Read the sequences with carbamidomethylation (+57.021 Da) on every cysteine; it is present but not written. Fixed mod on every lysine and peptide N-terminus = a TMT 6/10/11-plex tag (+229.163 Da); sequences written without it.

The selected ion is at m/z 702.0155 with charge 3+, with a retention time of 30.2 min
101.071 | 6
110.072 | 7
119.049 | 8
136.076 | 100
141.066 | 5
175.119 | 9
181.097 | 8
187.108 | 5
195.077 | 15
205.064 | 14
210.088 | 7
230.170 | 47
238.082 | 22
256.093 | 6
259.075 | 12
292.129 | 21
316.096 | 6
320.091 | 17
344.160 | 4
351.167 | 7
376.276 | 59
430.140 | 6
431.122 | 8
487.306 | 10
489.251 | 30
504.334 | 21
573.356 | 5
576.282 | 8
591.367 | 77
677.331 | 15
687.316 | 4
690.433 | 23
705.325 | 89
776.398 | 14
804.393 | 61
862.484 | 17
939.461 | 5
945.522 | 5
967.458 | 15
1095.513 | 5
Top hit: SGDSEVYQM[+15.9949]GDVSQK
Estimated confidence: secure
Molecular formula: C82[13C]8H144N20[15N]2O33S
Calculated monoisotopic mass: 2103.0196 Da
Share of listed intensity explained: 84%
Bond coverage: 11 of 14
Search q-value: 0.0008
Protein: Single-stranded DNA-binding protein, mitochondrial (Ssbp1, Q9CYR0)
Protein positions: 67-81
Peak annotations:
m/z 101.071: imm(Q)
m/z 136.076: imm(Y)
m/z 187.108: int(VS)
m/z 205.064: int(M[+15.9949]G)
m/z 230.170: cleaved tag
m/z 292.129: int(YQ)
m/z 320.091: int(M[+15.9949]GD)
m/z 376.276: y1
m/z 487.306: y2-NH3
m/z 489.251: b3
m/z 504.334: y2
m/z 573.356: y3-H2O
m/z 576.282: b4
m/z 591.367: y3
m/z 677.331: a5
m/z 687.316: b5-H2O
m/z 690.433: y4
m/z 705.325: b5
m/z 776.398: a6
m/z 804.393: b6
m/z 862.484: y6
m/z 939.461: a7
m/z 945.522: y7-CH4SO
m/z 967.458: b7
m/z 1095.513: b8

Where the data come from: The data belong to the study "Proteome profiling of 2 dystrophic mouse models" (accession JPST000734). Material from Mus musculus was analysed. Experimental condition: strain: C57BL/6 background; material: tibialis anterior muscle; health: mixed: healthy and Duchenne muscular dystrophy models; multiplexed genotypes: wild type, mdx, mdx52 (3 mice each); fraction: IEF fraction 13. Enzyme: trypsin. Which instrument and fragmentation? Q Exactive and HCD.